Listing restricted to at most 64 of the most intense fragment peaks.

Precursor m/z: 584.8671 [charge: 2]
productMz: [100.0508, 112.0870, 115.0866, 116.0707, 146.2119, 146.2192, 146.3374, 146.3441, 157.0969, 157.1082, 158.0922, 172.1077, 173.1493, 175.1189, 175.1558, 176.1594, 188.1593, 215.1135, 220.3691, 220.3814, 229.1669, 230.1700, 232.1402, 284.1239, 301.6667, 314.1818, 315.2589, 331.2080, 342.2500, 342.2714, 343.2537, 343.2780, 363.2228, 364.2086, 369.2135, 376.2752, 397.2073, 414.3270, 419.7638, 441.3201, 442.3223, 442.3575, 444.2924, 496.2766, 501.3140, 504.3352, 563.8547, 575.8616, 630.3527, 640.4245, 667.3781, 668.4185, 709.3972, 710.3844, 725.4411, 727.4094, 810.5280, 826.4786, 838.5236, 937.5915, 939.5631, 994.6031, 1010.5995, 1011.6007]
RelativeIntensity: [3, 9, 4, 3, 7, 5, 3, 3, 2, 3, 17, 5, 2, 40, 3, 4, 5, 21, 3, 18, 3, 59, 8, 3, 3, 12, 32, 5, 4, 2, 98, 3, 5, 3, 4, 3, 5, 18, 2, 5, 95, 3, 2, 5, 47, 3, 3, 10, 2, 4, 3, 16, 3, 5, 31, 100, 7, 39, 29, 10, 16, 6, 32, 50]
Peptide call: [+229.1629]-LVPEGIVGR
Estimated probability: 0.99
Modifications: a TMT 6/10/11-plex tag on the N-terminus
Error: +1.5 ppm
Matched intensity: 77%
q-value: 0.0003
Neutral mass: 1167.720 Da
Marked peaks: 175.12 -> y1 | 232.14 -> y2 | 331.21 -> y3 | 444.29 -> y4 | 501.31 -> y5 | 630.35 -> y6 | 727.41 -> y7 | 364.21 -> y7(2+) | 826.48 -> y8 | 343.25 -> b1 | 442.32 -> b2 | 668.42 -> b4 | 725.44 -> b5 | 838.52 -> b6 | 937.59 -> b7 | 157.11 -> y1-H2O | 158.09 -> y1-NH3 | 215.11 -> y2-NH3 | 314.18 -> y3-NH3 | 709.40 -> y7-H2O | 710.38 -> y7-NH3 | 315.26 -> a1 | 414.33 -> a2 | 640.42 -> a4 | 810.53 -> a6 | 575.86 -> p-H2O(2+) | 157.10 -> internal VG | 284.12 -> internal PEG | 397.21 -> internal PEGI | 496.28 -> internal PEGIV | 112.09 -> imm R-NH3 | 230.17 -> cleaved tag

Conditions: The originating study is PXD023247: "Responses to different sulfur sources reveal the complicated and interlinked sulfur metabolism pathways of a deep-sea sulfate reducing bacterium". In terms of species, the sample is from Oceanidesulfovibrio marinus. The sample: run type: fraction series; strain: CS1; material: cells. The peptides result from digestion with trypsin. Tandem mass spectra were obtained on Q Exactive Plus by means of HCD fragmentation.